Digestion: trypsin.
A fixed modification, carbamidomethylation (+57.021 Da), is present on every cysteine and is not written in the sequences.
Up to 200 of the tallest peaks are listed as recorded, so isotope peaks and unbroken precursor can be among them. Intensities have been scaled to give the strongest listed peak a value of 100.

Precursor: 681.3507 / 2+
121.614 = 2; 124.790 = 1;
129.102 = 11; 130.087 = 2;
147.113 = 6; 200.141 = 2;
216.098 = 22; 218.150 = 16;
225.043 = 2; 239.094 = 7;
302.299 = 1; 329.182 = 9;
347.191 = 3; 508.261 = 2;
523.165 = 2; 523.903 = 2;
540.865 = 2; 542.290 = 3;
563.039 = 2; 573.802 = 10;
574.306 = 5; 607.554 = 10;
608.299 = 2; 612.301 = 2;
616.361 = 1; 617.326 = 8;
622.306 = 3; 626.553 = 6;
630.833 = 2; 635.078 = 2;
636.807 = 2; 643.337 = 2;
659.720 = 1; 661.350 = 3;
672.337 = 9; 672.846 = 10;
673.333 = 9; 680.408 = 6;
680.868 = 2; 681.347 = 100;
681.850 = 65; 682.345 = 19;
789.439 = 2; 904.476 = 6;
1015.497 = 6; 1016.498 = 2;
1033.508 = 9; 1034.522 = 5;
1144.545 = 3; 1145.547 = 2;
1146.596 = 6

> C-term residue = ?
K, lysine.

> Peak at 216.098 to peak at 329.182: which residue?
Between the peaks lies a gap of 113.084, matching leucine or isoleucine (L/I), for which the residue mass is 113.084.

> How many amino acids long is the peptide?
The peptide has 12 residues.

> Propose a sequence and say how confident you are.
{"TNLEDKKADEAK": "near certain, 99%"}

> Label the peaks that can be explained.
681.35 -> precursor(2+), 681.85 -> precursor(2+) iso1, 216.10 -> b2, 682.35 -> precursor(2+) iso2, 218.15 -> y2, 129.10 -> y1-H2O, 573.80 -> y10(2+), 672.85 -> precursor-NH3(2+), 329.18 -> b3, 672.34 -> precursor-H2O(2+), 1033.51 -> y9, 147.11 -> y1, 1015.50 -> b9, 1146.60 -> y10, 904.48 -> y8, 574.31 -> y10(2+) iso1, 347.19 -> y3, 661.35 -> y6, 622.31 -> y11-NH3(2+), 1144.55 -> b10, 130.09 -> y1-NH3, 630.83 -> y11(2+), 1145.55 -> b10 iso1, 789.44 -> y7, 643.34 -> y6-H2O, 200.14 -> y2-H2O, 508.26 -> b9(2+), 608.30 -> b11(2+), 1016.50 -> b9 iso1

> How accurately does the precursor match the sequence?
We calculate m/z 681.3490, so the error is +2.5 ppm.

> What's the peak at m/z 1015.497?
The peak at m/z 1015.497 is b9: the first 9 residues (TNLEDKKAD), charge 1+.